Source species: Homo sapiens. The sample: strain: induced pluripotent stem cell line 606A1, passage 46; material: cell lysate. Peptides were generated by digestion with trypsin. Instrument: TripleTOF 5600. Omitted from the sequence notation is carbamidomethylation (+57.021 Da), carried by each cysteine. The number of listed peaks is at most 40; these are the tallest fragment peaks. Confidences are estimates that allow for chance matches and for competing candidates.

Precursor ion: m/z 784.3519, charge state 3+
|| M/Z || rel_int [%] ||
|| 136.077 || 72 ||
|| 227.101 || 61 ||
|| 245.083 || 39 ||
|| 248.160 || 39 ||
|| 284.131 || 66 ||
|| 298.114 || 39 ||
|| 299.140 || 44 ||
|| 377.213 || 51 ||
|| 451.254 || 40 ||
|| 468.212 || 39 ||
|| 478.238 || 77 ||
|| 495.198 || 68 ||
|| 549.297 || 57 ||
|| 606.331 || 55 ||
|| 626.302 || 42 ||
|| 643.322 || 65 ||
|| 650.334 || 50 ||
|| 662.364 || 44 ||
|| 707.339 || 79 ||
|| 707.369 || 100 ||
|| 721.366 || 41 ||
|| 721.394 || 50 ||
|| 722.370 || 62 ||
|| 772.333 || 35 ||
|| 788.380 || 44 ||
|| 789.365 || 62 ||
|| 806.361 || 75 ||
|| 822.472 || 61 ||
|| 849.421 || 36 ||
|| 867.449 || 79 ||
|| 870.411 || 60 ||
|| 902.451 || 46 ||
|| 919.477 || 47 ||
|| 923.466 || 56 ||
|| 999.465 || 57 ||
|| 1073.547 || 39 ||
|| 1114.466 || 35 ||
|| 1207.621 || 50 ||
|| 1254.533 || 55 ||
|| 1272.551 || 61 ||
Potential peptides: {"QWNTLYLCGTDEYGTATETK": 0.90}
Monoisotopic mass: 2350.0423 Da
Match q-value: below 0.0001
Protein: Methionine--tRNA ligase, cytoplasmic (MARS1, P56192)
Neutral mass: 2350.034 Da
Order not shown by the fragments: Q1-L5, Y6-L7, G9-D11, A16-E18, T19-K20
Matched peaks: 707.369 y7 | 136.077 imm(Y) | 643.322 b5 | 789.365 b6-NH3 | 1272.551 y12 | 870.411 y8 | 999.465 y9 | 549.297 y5 | 1254.533 y12-H2O | 650.334 y6 | 919.477 b7 | 902.451 b7-NH3 | 788.380 b6-H2O | 626.302 b5-NH3 | 248.160 y2 | 298.114 b2-NH3